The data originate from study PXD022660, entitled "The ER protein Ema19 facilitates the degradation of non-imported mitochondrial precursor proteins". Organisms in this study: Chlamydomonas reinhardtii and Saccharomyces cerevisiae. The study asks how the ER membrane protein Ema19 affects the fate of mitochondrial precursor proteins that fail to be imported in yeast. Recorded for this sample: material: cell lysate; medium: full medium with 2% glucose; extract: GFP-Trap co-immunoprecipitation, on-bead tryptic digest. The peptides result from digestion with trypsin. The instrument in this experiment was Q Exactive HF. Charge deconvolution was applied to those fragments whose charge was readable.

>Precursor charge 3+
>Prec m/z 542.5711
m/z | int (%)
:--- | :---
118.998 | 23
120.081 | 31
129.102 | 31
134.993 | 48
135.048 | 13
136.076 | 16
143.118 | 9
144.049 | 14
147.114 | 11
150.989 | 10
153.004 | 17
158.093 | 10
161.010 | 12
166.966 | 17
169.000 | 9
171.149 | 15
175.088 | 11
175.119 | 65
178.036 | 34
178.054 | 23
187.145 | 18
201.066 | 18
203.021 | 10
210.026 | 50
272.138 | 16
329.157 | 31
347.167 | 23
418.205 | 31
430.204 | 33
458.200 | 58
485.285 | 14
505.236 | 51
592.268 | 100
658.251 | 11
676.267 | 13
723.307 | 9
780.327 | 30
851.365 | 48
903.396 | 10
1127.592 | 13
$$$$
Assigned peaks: none
Peptide: no reliable match
Neutral mass: 1624.691 Da